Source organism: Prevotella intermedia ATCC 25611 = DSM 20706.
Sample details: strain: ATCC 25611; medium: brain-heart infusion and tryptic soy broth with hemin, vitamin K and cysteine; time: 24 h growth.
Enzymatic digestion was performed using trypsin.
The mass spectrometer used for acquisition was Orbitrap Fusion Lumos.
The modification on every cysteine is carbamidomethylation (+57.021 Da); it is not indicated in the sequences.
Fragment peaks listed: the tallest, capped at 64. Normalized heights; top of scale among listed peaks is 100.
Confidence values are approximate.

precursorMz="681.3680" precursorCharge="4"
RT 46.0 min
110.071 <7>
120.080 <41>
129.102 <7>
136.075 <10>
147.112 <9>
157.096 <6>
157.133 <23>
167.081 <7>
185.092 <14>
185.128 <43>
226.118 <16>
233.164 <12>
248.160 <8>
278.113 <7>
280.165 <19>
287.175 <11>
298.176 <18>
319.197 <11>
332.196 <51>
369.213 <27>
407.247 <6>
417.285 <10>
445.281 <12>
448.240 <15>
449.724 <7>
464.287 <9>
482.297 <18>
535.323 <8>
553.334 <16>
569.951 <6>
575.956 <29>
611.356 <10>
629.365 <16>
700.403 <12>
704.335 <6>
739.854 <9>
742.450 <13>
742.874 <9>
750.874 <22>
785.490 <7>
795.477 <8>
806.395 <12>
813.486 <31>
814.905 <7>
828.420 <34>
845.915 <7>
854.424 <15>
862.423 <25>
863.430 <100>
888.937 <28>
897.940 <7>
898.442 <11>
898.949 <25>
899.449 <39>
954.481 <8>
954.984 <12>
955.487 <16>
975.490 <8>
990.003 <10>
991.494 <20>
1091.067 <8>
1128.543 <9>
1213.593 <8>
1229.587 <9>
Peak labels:
mz,ion
863.430,y16^2
332.196,b3
185.128,b2
120.080,imm. F
899.449,y17^2 iso1
828.420,y8
813.486,b8
575.956,y16^3
369.213,PSLA internal
898.949,y17^2
157.133,a2
750.874,y14^2
280.165,LPS-H2O internal
298.176,LPS internal
482.297,PSLAL internal
553.334,PSLALA internal
226.118,PQ internal
955.487,y18^2
629.365,b6
854.424,y16-H2O^2
448.240,y4
185.092,PS internal
742.450,b7
445.281,b4
806.395,y15-NH3^2
319.197,y3
417.285,a4
611.356,b6-H2O
1229.587,y11
1128.543,y10
147.112,y1
795.477,b8-H2O
975.490,y9
248.160,y2
1091.067,y21^2
129.102,y1-H2O
167.081,PS-H2O internal
110.071,imm. H
814.905,y15^2
785.490,a8
157.096,PS-CO internal
Possible sequences:
- LAFLPSLALAPQGTITH[+15.9949]FGSHVEATK (confidence 70%)
Precursor neutral mass: 2721.443 Da